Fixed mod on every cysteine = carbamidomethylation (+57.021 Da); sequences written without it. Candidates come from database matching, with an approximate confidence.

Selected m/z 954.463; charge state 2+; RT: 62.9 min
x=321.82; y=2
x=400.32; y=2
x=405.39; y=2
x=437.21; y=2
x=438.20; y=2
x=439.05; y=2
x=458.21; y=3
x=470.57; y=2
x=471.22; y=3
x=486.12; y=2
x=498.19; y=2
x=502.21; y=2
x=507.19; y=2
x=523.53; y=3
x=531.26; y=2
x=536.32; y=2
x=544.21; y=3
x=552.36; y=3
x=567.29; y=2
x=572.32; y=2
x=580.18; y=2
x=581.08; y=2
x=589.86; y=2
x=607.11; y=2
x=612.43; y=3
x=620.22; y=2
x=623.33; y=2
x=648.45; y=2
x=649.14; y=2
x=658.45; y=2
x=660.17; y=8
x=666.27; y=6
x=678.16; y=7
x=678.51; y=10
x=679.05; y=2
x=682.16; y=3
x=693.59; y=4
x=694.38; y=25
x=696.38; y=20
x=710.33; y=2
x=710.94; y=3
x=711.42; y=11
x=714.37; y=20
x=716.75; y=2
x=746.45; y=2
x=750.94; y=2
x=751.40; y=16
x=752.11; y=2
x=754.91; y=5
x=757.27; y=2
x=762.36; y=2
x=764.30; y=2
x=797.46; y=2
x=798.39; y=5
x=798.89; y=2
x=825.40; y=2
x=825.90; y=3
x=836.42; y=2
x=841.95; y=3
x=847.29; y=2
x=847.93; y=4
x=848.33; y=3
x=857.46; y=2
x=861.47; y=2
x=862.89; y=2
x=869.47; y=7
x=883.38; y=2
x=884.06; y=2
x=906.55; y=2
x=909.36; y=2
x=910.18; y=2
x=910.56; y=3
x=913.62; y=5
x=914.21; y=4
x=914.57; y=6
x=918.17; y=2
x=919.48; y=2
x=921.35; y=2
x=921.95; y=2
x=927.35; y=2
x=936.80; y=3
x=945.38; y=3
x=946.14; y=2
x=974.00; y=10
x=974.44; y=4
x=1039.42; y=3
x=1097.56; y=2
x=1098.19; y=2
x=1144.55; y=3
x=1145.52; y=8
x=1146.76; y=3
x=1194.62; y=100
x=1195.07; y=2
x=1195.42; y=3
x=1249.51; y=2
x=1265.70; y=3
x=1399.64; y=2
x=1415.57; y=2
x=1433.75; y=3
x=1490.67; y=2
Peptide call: AATSSGPAAPPMPEVSGGAPR
Probability correct: 0.99
Lower-ranked matches: none
Mods: none | Molecular formula: C80H130N24O28S | Calculated monoisotopic mass: 1906.9207 Da | Backbone bonds with an ion: 2 of 20 | Protein match: Uncharacterized protein (AB1Y20_012930, A0AB34IMR4) | Position in protein: 151-171 | Order not fixed by the main ion series: A1-A9, P10-M12, P13-R21
Marked peaks: y12 = 1194.62, b9 = 714.37, b9-H2O = 696.38, y14-H2O++ = 660.17, y9 = 869.47, b12 = 1039.42

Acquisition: The sample was taken from Prymnesium parvum. Sample conditions: strain: 12B1; material: lyophilized cell pellet; extract: tryptic peptides (urea/SDS lysate). The peptides come from proteins digested with trypsin. The measurements used Orbitrap Fusion as the mass spectrometer and CID for fragmentation. The fragment scans are low resolution (about ±0.5 m/z).